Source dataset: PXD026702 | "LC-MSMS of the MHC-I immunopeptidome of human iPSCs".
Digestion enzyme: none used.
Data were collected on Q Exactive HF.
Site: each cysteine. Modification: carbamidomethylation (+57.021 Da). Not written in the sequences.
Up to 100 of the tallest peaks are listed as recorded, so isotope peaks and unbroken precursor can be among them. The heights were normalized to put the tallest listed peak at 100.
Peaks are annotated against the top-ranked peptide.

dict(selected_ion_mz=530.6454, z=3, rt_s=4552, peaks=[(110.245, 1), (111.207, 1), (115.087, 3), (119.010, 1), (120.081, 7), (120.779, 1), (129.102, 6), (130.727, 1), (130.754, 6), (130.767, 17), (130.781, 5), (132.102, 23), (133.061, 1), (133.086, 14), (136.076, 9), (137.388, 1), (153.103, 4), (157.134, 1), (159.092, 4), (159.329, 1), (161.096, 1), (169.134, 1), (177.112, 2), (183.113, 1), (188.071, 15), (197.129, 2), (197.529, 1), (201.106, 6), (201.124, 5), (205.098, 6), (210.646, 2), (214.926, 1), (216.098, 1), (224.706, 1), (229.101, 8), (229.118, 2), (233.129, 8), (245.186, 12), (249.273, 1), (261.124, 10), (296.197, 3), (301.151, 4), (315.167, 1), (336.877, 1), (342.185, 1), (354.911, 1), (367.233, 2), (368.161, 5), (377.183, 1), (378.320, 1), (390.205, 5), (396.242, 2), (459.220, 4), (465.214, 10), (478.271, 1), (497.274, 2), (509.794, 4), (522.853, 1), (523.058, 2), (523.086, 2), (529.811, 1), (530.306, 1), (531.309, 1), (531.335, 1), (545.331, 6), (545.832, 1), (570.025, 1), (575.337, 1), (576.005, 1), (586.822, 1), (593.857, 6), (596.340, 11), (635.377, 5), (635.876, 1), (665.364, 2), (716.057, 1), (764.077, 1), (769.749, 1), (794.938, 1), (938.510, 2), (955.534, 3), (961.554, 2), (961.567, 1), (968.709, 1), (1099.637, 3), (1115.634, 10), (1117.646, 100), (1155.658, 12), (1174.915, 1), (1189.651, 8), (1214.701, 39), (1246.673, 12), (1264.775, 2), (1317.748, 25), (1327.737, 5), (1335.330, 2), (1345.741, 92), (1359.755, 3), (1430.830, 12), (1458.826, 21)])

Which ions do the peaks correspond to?
- y(1)+, 132.102
- y(2)+, 245.186
- y(11)++, 596.340
- b(8)+, 961.554
- b(9)++, 509.794
- b(10)+, 1117.646
- b(11)+, 1214.701
- b(12)+, 1345.741
- b(13)+, 1458.826
- b(10)-H2O+, 1099.637
- b(12)-H2O+, 1327.737
- a(12)+, 1317.748
- a(13)+, 1430.830
- VP-CO internal, 169.134
- VP internal, 197.129
- PM-CO internal, 201.106
- PM internal, 229.101
- PML internal, 342.185
- GYGV internal, 377.183
- immonium Y, 136.076

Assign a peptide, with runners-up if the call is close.
- RKNKTLGYGVPMLL - 0.99

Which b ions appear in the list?
b8, b9, b10, b11, b12 and b13.

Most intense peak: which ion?
m/z 1117.646 corresponds to b(10)+, i.e. the first 10 residues (RKNKTLGYGV), charge 1+.

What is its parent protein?
Cytochrome c oxidase assembly protein COX16 homolog, mitochondrial (COX16, Q9P0S2), residues 11 to 24.